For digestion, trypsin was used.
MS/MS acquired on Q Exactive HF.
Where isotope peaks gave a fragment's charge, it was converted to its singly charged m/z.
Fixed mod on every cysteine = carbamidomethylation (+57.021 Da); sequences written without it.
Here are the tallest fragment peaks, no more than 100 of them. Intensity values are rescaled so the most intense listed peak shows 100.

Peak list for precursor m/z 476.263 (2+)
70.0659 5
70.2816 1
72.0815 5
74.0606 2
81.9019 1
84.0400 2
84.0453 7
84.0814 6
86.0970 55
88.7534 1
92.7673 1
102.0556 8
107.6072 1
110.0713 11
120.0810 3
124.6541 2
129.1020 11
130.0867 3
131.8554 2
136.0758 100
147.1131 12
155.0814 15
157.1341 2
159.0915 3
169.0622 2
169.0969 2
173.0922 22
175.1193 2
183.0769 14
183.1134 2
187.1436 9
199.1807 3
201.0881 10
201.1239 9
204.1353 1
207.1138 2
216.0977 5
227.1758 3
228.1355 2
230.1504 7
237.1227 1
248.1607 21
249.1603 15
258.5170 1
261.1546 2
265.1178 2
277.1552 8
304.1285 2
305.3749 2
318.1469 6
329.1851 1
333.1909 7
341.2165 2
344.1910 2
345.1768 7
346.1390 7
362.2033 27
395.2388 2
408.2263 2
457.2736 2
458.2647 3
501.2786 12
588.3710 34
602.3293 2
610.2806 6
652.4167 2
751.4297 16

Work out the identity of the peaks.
[(147.1131, "y(1)"), (248.1607, "y(2)"), (362.2033, "y(3)"), (588.3710, "y(5)"), (751.4297, "y(6)"), (201.0881, "b(2)"), (129.1020, "y(1)-H2O"), (130.0867, "y(1)-NH3"), (230.1504, "y(2)-H2O"), (344.1910, "y(3)-H2O"), (345.1768, "y(3)-NH3"), (457.2736, "y(4)-H2O"), (458.2647, "y(4)-NH3"), (183.0769, "b(2)-H2O"), (346.1390, "b(3)-H2O"), (102.0556, "a(1)"), (173.0922, "a(2)"), (199.1807, "internal-LL-CO"), (216.0977, "internal-NT"), (227.1758, "internal-LL"), (228.1355, "internal-LN"), (249.1603, "internal-YL-CO"), (277.1552, "internal-YL"), (341.2165, "internal-LLN"), (74.0606, "T immonium"), (84.0453, "E-H2O immonium"), (84.0814, "K-NH3 immonium"), (86.0970, "L/I immonium"), (136.0758, "Y immonium")]

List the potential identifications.
EAYLLNTK
Match probability: 0.98

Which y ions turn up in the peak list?
y1, y2, y3, y5 and y6.

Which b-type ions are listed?
b2.

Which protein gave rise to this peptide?
Peptide hydrolase (BJF96_g2107, A0A2J8CBT3), residues 434 to 441.